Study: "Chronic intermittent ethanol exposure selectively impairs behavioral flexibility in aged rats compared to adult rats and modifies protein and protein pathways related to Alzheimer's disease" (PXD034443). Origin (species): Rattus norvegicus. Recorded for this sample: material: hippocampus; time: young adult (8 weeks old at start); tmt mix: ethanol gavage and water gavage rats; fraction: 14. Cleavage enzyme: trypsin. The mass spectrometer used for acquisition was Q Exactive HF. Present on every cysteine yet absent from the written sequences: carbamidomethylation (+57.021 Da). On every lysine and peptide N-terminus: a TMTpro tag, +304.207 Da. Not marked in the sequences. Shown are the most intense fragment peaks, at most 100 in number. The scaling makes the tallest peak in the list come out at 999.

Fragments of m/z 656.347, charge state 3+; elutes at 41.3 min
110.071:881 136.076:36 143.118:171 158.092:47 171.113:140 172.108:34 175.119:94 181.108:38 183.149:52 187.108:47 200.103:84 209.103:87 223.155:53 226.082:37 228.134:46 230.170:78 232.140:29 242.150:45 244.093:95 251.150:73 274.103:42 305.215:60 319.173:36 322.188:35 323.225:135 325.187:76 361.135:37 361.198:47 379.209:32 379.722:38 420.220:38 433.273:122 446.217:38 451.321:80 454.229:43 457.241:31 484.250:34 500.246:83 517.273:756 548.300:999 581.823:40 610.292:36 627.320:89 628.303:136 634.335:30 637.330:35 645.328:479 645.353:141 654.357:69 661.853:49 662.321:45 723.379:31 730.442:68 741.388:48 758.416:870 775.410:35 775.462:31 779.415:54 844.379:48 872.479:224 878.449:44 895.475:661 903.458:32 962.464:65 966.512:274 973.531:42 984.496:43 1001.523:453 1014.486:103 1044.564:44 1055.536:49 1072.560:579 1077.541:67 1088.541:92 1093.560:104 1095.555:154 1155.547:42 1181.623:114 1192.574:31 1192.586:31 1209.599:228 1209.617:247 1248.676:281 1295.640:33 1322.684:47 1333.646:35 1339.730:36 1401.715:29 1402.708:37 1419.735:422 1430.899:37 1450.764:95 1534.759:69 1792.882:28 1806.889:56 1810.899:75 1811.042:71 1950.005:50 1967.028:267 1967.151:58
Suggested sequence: QDPLNEAHLQPTSGR
Confidence in the match: confident
Chemical formula: C77[13C]7H136N24[15N]2O28; Calculated monoisotopic mass: 1966.0193 Da; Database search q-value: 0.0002; Protein match: Similar to human chromosome 5 open reading frame 24 (C17h5orf24, M0R469); Organism: Rattus norvegicus; Order not fixed by the main ion series: none
Assignments: y1 (175.119), y2 (232.140), y3 (319.173), y4 (420.220), y5 (517.273), y6 (645.328), y7 (758.416), y8 (895.475), y9 (966.512), y10 (1095.555), y11 (1209.599), y13 (1419.735), y14 (1534.759), b1 (433.273), b2 (548.300), b3 (645.353), b5 (872.479), b6 (1001.523), b7 (1072.560), b8 (1209.617), b9++ (661.853), b10 (1450.764), y1-NH3 (158.092), y5-NH3 (500.246), y6-H2O (627.320), y6-NH3 (628.303), y7-NH3 (741.388), y8-NH3 (878.449), y10-H2O (1077.541), y11-NH3 (1192.574), y13-H2O (1401.715), y13-NH3 (1402.708), b6-NH3 (984.496), b7-NH3 (1055.536), b8-NH3 (1192.586), a6 (973.531), a7 (1044.564), a8 (1181.623), precursor (1967.028), internal-AH-CO (181.108), internal-AH (209.103), internal-HL-CO (223.155), internal-NE-H2O (226.082), internal-LN (228.134), internal-LQ (242.150), internal-NE (244.093), internal-HL (251.150), internal-AHL (322.188), internal-PLN (325.187), internal-HLQ (379.209), internal-PLNE (454.229), imm. H (110.071), intact tag (305.215)